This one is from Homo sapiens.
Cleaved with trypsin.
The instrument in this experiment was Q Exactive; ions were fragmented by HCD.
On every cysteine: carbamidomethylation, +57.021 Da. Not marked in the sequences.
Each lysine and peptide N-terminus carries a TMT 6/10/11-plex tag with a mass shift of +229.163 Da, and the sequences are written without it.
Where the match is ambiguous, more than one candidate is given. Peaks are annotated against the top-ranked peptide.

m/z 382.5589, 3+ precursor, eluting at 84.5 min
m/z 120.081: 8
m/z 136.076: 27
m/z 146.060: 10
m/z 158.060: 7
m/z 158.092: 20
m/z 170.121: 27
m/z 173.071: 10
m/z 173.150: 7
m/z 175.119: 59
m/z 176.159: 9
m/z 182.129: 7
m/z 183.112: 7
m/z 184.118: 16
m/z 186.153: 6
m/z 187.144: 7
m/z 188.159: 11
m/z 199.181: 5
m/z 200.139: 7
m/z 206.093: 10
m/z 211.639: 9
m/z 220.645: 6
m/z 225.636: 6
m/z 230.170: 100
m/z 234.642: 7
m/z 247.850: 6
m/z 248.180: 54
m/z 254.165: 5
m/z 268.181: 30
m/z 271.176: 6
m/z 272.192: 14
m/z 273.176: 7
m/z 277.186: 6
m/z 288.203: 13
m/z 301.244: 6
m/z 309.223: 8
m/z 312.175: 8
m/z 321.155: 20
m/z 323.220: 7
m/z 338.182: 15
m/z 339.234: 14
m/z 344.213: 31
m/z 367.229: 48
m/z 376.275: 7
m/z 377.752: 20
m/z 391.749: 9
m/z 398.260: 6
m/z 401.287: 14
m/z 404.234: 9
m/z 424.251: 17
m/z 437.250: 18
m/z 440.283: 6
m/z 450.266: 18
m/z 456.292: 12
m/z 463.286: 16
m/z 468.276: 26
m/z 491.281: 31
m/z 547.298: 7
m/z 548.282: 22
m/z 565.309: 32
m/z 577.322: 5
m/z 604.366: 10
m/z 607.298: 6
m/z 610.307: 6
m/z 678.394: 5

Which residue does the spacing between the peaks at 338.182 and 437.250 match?
The peaks are 99.068 apart, matching valine (V) with residue mass 99.068.

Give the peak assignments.
ion	m/z
imm(Y)	136.076
y1-NH3	158.092
y1	175.119
b1 2+	184.118
b2-H2O 2+	225.636
intact tag	230.170
b2 2+	234.642
y2-NH3	321.155
y2	338.182
a1	339.234
b1	367.229
y3	437.250
a2	440.283
b2-H2O	450.266
b2	468.276
y4-H2O	547.298
y4-NH3	548.282
y4	565.309
y5	678.394

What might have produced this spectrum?
HTIQVYR (prob. 0.99)

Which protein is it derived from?
Ubiquitin thioesterase otulin (OTULIN, Q96BN8), residues 300 to 306.

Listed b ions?
b1 and b2.